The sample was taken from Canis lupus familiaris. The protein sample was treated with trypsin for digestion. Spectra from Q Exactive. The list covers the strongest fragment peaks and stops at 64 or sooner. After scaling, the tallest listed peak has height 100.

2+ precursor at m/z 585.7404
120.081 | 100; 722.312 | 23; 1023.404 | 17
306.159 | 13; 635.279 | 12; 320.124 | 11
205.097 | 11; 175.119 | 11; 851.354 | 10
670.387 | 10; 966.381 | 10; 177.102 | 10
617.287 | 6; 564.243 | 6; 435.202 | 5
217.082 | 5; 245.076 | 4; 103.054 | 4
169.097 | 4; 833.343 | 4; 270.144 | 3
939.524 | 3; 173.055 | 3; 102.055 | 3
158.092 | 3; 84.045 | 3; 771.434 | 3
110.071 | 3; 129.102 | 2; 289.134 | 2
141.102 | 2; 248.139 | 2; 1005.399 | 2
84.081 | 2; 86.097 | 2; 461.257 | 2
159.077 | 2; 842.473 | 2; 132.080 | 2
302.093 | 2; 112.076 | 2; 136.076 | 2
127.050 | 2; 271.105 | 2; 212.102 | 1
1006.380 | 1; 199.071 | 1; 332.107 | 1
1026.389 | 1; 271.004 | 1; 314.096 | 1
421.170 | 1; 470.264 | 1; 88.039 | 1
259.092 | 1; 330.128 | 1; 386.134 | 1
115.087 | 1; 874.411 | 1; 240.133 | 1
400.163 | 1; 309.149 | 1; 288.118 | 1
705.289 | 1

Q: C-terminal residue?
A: Arginine, i.e. R.

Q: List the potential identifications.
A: FGDESAEEMR
Reliability: firm

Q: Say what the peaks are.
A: 175.119: y1 | 306.159: y2 | 435.202: y3 | 564.243: y4 | 635.279: y5 | 722.312: y6 | 851.354: y7 | 966.381: y8 | 1023.404: y9 | 205.097: b2 | 320.124: b3 | 158.092: y1-17 | 289.134: y2-17 | 705.289: y6-17 | 833.343: y7-18 | 1005.399: y9-18 | 1006.380: y9-17 | 177.102: a2 | 159.077: int. SA | 173.055: int. GD | 199.071: int. ES-18 | 217.082: int. ES | 245.076: int. DE | 259.092: int. EE | 288.118: int. ESA | 314.096: int. DES-18 | 330.128: int. AEE | 332.107: int. DES | 84.045: Imm-E-18 | 88.039: Imm-D | 102.055: Imm-E | 120.081: Imm-F